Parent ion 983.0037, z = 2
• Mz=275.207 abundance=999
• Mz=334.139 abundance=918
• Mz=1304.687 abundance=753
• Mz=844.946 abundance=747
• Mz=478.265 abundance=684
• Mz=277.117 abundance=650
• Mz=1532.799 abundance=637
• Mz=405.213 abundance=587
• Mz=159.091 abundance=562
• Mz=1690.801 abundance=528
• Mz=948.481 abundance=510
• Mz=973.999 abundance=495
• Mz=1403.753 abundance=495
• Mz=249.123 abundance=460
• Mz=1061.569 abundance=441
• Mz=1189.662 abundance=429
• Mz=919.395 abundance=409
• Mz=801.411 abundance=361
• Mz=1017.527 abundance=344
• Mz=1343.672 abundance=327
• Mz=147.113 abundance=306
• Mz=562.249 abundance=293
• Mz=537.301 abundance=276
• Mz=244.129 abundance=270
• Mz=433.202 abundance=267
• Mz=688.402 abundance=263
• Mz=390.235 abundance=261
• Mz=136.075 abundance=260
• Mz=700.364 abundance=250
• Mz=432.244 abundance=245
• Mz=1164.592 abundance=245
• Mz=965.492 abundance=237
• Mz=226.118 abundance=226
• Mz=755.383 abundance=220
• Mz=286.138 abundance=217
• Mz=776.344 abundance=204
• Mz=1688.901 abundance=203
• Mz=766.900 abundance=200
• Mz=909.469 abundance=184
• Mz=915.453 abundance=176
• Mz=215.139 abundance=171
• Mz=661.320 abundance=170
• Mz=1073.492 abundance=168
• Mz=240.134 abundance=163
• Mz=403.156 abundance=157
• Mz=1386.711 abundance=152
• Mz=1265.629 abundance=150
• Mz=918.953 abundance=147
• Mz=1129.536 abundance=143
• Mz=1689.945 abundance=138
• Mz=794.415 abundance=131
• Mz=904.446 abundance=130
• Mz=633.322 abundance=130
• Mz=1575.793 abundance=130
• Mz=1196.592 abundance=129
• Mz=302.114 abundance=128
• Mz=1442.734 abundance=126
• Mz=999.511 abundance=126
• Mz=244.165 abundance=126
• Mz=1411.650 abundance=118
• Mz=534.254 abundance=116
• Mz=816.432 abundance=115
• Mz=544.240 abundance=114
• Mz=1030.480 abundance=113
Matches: {"FEGVEVDKLFTYFDKK": 0.99}
Mass error: -0.1 ppm | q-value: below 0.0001
Annotation:
y(1): 147.11
y(2): 275.21
y(3): 390.24
y(4): 537.30
y(5): 700.36
y(6): 801.41
y(7): 948.48
y(8): 1061.57
y(9): 1189.66
y(10): 1304.69
y(11): 1403.75
y(12): 1532.80
y(12)++: 766.90
y(13)++: 816.43
y(14): 1688.90
y(14)++: 844.95
y(15)++: 909.47
b(2): 277.12
b(3): 334.14
b(4): 433.20
b(5): 562.25
b(6): 661.32
b(7): 776.34
b(8): 904.45
b(9): 1017.53
b(10): 1164.59
b(11): 1265.63
b(11)++: 633.32
b(14): 1690.80
y(11)-NH3: 1386.71
b(5)-H2O: 544.24
b(9)-H2O: 999.51
a(2): 249.12
a(4): 405.21
a(5): 534.25
p-H2O++: 974.00
internal DK: 244.13
internal EGV: 286.14
imm(Y): 136.08
Probable second peptide in the scan: LTWDASQGEAGEMEVFEQNHPIPFSK (3+), giving b(2) 215.14, y(4) 478.27, y(6) 688.40, y(11) 1343.67, y(12) 1442.73

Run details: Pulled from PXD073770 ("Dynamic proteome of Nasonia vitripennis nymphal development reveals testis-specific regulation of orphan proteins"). The sample is from Nasonia vitripennis. Proteins were cut into peptides with trypsin. Acquisition instrument: Q Exactive HF.